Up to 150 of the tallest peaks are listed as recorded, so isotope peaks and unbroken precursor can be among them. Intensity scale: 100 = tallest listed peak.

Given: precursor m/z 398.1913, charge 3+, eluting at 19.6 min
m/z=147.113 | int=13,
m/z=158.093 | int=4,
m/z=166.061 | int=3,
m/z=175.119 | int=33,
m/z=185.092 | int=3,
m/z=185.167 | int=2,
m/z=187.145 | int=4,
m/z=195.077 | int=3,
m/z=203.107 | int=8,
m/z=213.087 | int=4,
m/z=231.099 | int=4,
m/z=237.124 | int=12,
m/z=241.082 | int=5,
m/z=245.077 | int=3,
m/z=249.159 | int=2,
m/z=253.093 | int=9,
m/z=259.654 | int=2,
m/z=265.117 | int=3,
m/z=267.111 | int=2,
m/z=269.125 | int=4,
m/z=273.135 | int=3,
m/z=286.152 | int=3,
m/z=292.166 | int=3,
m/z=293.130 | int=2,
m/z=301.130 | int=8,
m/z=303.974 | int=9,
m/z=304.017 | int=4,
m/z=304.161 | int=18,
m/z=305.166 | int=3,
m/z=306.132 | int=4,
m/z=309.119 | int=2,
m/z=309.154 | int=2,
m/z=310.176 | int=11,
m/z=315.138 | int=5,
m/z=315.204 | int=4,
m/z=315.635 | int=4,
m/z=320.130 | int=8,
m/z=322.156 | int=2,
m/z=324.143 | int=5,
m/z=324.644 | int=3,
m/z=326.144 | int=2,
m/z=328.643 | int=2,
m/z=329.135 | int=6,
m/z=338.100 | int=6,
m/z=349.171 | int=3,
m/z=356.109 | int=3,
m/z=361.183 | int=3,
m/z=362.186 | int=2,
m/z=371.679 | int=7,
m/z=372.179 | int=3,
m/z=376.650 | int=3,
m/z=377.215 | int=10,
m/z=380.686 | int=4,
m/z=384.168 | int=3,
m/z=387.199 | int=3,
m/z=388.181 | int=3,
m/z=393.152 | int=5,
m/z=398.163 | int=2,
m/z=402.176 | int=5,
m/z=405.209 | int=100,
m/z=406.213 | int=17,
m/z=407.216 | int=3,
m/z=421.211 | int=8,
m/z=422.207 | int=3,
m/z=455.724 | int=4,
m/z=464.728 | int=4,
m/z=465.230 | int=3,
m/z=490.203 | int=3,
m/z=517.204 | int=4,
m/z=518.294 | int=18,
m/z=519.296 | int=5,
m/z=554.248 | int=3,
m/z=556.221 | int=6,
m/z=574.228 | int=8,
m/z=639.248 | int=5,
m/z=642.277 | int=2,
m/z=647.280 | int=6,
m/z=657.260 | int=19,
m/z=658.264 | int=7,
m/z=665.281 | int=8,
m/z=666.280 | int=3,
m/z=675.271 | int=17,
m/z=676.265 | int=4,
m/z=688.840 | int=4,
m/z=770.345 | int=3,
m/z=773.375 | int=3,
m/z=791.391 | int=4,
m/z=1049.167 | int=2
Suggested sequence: TYHDGTITER
Assignment confidence: 99%
Modifications: none | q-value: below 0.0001 | Source protein: Complement factor D (CFD, Q3T0A3) | Organism: Bos taurus | Order not shown by the fragments: T1-Y2
Fragment assignments: 405.209 = y_3, 175.119 = y_1, 657.260 = b_6-H2O, 304.161 = y_2, 518.294 = y_4, 406.213 = y_3 13C, 675.271 = b_6, 237.124 = a_2, 310.176 = y_5++, 253.093 = internal HD, 203.107 = y_3++, 574.228 = b_5, 301.130 = internal YH, 658.264 = b_6-H2O 13C, 329.135 = b_6-H2O++, 556.221 = b_5-H2O, 647.280 = a_6, 402.176 = b_3, 519.296 = y_4 13C, 158.093 = y_1-NH3, 231.099 = internal TE, 464.728 = y_8++, 517.204 = b_4, 213.087 = internal TE-H2O, 791.391 = y_7, 455.724 = y_8-H2O++, 407.216 = y_3 13C2, 770.345 = b_7-H2O, 773.375 = y_7-H2O, 273.135 = internal YH-CO, 286.152 = y_2-H2O, 465.230 = y_8++ 13C, 388.181 = y_3-NH3, 387.199 = y_3-H2O, 384.168 = b_3-H2O, 265.117 = b_2, 305.166 = y_2 13C, 259.654 = y_4++

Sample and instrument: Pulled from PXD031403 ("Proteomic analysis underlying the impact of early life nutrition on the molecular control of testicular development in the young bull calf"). Source species: Bos taurus. Conditions of this sample: material: testes parenchyma. Digestion enzyme: trypsin. Mass spectrometer: Q Exactive. Fragmentation method: HCD.